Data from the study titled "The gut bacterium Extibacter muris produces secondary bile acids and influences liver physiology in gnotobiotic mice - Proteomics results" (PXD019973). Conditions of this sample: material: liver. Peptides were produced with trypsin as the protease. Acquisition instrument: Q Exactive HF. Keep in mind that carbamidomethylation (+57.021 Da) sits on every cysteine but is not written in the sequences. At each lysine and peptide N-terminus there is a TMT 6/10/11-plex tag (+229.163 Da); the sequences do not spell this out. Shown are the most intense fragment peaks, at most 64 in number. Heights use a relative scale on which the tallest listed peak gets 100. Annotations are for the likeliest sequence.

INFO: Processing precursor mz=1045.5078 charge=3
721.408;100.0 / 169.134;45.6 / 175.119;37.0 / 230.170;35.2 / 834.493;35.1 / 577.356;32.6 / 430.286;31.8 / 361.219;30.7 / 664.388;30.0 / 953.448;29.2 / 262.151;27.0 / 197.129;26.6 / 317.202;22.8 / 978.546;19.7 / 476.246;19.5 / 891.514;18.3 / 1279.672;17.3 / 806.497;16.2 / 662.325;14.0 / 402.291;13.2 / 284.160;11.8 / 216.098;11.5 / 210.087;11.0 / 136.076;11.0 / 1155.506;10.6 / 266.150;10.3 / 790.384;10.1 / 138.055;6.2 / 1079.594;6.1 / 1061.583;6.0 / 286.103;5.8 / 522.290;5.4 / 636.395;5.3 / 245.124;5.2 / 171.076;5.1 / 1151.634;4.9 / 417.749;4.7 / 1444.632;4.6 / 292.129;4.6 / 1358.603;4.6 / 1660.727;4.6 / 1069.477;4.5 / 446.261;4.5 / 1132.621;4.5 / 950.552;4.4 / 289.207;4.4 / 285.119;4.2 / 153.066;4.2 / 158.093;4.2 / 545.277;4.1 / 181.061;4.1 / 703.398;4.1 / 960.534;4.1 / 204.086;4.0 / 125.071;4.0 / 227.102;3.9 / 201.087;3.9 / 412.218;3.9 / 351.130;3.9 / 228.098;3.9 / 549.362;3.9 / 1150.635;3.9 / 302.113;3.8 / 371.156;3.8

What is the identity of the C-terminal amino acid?
It is arginine (R).

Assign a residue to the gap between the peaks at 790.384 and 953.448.
The gap equals 163.064 and corresponds to tyrosine (Y), which has a residue mass of 163.063.

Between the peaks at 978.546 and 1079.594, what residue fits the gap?
A residue mass of 101.048, that of threonine (T), matches the observed gap of 101.048.

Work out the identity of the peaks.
[(175.119, "y1"), (262.151, "y2"), (361.219, "y3"), (476.246, "y4"), (662.325, "y5"), (790.384, "y6"), (953.448, "y7"), (1155.506, "y9"), (1444.632, "y12"), (317.202, "b1"), (430.286, "b2"), (577.356, "b3"), (664.388, "b4"), (721.408, "b5"), (834.493, "b6"), (891.514, "b7"), (978.546, "b8"), (1079.594, "b9"), (1150.635, "b10"), (1279.672, "b11"), (158.093, "y1-NH3"), (245.124, "y2-NH3"), (703.398, "b5-H2O"), (960.534, "b8-H2O"), (1061.583, "b9-H2O"), (1132.621, "b10-H2O"), (289.207, "a1"), (402.291, "a2"), (549.362, "a3"), (636.395, "a4"), (806.497, "a6"), (950.552, "a8"), (169.134, "internal-PV-CO"), (197.129, "internal-PV"), (201.087, "internal-AE"), (216.098, "internal-SQ"), (227.102, "internal-EP"), (266.150, "internal-PVS-H2O"), (284.160, "internal-PVS"), (292.129, "internal-YQ"), (302.113, "internal-WD"), (412.218, "internal-PVSQ"), (136.076, "imm(Y)"), (230.170, "intact tag"), (1151.634, "b10 M+1")]

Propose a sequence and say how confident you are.
- SIFSGIGSTAEPVSQSTTSDYQWDVSR [99%]

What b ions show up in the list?
b1, b2, b3, b4, b5, b6, b7, b8, b9, b10 and b11.

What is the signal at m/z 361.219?
At m/z 361.219: y3, corresponding to the last 3 residues (VSR), charge 1+.

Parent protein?
Protein LYRIC (Mtdh, Q80WJ7), residues 341 to 367.

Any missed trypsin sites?
None present.